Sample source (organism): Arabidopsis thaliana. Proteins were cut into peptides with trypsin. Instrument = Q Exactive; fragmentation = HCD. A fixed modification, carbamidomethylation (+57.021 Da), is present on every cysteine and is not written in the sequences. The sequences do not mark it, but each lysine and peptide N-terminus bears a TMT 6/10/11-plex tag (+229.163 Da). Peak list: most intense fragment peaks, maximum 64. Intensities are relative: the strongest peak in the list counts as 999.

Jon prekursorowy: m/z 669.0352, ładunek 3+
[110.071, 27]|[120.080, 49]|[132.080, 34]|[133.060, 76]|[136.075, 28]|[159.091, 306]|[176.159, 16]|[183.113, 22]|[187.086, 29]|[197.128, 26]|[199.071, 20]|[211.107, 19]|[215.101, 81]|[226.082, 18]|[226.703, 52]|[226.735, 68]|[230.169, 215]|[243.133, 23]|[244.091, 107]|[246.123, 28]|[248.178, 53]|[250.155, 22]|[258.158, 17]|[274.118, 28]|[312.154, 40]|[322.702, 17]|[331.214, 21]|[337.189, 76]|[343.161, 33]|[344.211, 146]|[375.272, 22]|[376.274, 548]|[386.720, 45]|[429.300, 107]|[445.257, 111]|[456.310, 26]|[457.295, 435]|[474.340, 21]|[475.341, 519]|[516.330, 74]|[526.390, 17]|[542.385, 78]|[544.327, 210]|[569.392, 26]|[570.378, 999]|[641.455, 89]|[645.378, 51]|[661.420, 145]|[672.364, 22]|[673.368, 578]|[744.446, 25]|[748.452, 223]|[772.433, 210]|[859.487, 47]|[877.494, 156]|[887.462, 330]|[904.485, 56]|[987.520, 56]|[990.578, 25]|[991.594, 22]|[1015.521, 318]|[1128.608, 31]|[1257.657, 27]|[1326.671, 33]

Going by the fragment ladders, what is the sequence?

Precursor record: m/z 669.0352 | charge 3+ | neutral mass 2004.084 Da.

y series, reading in from the C-terminus, initial value water plus a proton (19.018):
y1 376.274: +357.256 = K(+229.16)
y2 475.341: +99.067 = V
y3 661.420: +186.079 = W
y4 748.452: +87.032 = S
y5 877.494: +129.042 = E
y6 990.578: +113.084 = L/I
Between the last y ion and the whole peptide (MH+): 1014.51 = a stretch that the mass alone does not identify

b series read N-terminus first; origin at a proton (1.007):
b1 331.214: +330.207 = T with the terminal +229.16
b2 445.257: +114.043 = N
b3 544.327: +99.070 = V
b4 673.368: +129.041 = E
b5 772.433: +99.065 = V
b6 887.462: +115.029 = D
b7 1015.521: +128.059 = Q
b8 1128.608: +113.087 = L/I
b9 1257.657: +129.049 = E

Spectrum assigned to TNVEVDQIESWVK (calc. 2004.093 Da). The masses do not tell L from I, so that choice is not read from the ladders.

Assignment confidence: 99%
Fragment assignments:
ion	m/z
y1	376.27
y2	475.34
y3	661.42
y4	748.45
y5	877.49
y6	990.58
b1	331.21
b2	445.26
b3	544.33
b4	673.37
b5	772.43
b6	887.46
b7	1015.52
b8	1128.61
b9	1257.66
y3-NH3++	322.70
y5-H2O	859.49
b10-H2O	1326.67
a3	516.33
a4	645.38
a5	744.45
a7	987.52
internal-VD	215.10
internal-IE	243.13
internal-DQ	244.09
internal-SW-CO	246.12
internal-SW	274.12
internal-NVE	343.16
imm W	159.09
intact tag	230.17
y6 iso1	991.59